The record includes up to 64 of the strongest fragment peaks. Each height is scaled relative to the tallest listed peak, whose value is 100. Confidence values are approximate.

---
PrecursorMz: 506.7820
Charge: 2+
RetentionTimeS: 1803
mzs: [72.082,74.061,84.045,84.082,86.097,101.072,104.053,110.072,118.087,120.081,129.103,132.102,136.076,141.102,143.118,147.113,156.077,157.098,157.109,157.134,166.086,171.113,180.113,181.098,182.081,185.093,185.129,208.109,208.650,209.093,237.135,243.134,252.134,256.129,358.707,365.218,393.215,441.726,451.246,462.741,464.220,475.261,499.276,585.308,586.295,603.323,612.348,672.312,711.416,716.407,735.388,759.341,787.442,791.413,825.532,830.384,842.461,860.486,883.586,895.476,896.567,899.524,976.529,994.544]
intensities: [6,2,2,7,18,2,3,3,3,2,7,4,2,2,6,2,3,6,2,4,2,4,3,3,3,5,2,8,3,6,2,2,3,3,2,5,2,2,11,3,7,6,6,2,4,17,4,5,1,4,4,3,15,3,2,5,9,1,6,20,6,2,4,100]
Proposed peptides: {"QPALQRNSV": "99%"}
Modifications: none
Monoisotopic mass: 1011.5461 Da
Mass error: +3.3 ppm
Share of listed intensity explained: 31%
Backbone bonds with an ion: 5 of 8
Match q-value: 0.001
Measured neutral mass: 1011.549 Da
Order taken from the database: Q1-P2, R6-S8
What each peak is: {"b8": 895.476, "immonium L/I": 86.097, "y5": 603.323, "y7": 787.442, "b2-H2O": 208.109, "immonium V": 72.082, "b2-NH3": 209.093, "y4": 475.261, "y5-NH3": 586.295, "y6": 716.407, "y1": 118.087, "b7-NH3": 791.413, "y5-H2O": 585.308, "b4-NH3": 393.215, "y6++": 358.707, "a1": 101.072, "immonium Q-NH3": 84.045}

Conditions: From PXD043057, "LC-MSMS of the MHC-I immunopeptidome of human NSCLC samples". The biological source of the sample is Homo sapiens. Conditions of this sample: material: lung tumor tissue; clinical group: non-small cell lung carcinoma; extract: MHC class I immunoprecipitation (W6/32), eluted peptides. Note that the peptides were measured with no protease digestion. Spectra were acquired on orbitrap.